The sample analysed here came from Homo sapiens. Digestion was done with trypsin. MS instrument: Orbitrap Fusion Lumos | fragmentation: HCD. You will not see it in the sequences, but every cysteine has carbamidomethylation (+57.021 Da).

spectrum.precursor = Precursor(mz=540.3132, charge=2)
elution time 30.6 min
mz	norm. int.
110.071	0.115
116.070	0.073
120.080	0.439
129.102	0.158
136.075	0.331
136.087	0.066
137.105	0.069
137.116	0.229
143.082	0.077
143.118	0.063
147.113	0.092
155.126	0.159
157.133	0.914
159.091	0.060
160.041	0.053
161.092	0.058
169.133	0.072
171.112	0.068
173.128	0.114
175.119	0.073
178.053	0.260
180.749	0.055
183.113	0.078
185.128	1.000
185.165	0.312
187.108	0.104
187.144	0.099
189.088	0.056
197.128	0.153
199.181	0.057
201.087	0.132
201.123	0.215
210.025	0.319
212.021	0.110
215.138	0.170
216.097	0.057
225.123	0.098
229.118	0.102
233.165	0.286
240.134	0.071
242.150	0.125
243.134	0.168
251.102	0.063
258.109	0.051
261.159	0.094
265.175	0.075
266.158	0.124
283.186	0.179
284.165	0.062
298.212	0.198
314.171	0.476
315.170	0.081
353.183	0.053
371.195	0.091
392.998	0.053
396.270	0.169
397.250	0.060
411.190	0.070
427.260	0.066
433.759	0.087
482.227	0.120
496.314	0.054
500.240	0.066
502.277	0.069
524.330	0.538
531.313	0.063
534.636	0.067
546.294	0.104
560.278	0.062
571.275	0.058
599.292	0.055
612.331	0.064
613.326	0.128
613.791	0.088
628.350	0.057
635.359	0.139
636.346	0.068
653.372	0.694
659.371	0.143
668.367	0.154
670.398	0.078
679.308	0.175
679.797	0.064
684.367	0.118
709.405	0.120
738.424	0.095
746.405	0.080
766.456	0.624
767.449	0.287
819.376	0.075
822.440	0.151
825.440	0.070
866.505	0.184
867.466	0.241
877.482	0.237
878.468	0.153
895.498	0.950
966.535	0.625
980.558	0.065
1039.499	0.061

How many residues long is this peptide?
Residue count: 10.

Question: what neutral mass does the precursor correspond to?
1078.612 Da, calculated as (m/z − 1.00728) × 2.

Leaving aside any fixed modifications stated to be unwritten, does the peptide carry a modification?
Yes. To be listed: a heavy SILAC label on K10.

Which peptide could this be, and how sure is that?
- LAELEGALQK(+8), firm

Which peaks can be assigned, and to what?
137.12 [y1-H2O+]; 155.13 [y1+]; 157.13 [a2+]; 185.13 [b2+]; 201.09 [AE internal]; 215.14 [EL-CO internal]; 225.12 [EL-H2O internal]; 242.15 [LQ internal]; 243.13 [EL internal]; 258.11 [EGA internal]; 265.18 [y2-H2O+]; 266.16 [y2-NH3+]; 283.19 [y2+]; 314.17 [b3+]; 371.20 [LEGA internal]; 396.27 [y3+]; 427.26 [b4+]; 524.33 [y5+]; 531.31 [p-H2O++]; 613.33 [b6+]; 635.36 [y6-H2O+]; 636.35 [y6-NH3+]; 653.37 [y6+]; 766.46 [y7+]; 877.48 [y8-H2O+]; 878.47 [y8-NH3+]; 895.50 [y8+]; 966.54 [y9+]

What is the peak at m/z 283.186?
m/z: 283.186 | Ion: y2+ | Description: the last 2 residues (QK), charge 1+